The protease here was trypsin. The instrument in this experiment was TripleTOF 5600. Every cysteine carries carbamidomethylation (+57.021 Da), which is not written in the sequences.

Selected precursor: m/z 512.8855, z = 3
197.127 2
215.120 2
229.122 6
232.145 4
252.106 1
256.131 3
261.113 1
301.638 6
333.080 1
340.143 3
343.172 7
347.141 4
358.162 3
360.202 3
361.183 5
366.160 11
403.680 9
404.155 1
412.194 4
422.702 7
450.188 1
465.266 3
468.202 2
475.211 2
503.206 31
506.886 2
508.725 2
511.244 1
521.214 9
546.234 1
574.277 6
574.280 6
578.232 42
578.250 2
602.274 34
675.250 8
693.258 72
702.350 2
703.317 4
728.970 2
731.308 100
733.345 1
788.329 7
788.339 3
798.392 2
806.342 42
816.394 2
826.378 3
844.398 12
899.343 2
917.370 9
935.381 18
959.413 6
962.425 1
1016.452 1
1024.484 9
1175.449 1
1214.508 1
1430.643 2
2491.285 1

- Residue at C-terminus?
  R = arginine.

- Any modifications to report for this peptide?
  No reportable modification.

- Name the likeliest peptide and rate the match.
  RADCVEIDGCEGR (very strong, 99%)

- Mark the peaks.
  {"y2-NH3+": 215.120, "internal-VE": 229.122, "y2+": 232.145, "b4++": 252.106, "y4++": 261.113, "b5++": 301.638, "b3+": 343.172, "y6++": 347.141, "internal-EID": 358.162, "y3+": 361.183, "b6++": 366.160, "y7++": 403.680, "b7++": 422.702, "y8++": 468.202, "a4+": 475.211, "b4+": 503.206, "prec-H2O+++": 506.886, "b9++": 508.725, "y4+": 521.214, "a5+": 574.277, "y5+": 578.232, "b5+": 602.274, "y6-H2O+": 675.250, "y6+": 693.258, "a6+": 703.317, "b6+": 731.308, "y7-H2O+": 788.339, "y7+": 806.342, "a7+": 816.394, "b7-H2O+": 826.378, "b7+": 844.398, "y8-H2O+": 917.370, "y8+": 935.381, "b8+": 959.413, "b9+": 1016.452}

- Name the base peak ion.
  m/z 731.308 is due to b6+, that is, the first 6 residues (RADCVE), charge 1+.

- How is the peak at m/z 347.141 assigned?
  That peak, m/z 347.141, is y6++: the last 6 residues (DGCEGR), charge 2+.

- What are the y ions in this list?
  y2, y3, y4, y5, y6, y7 and y8.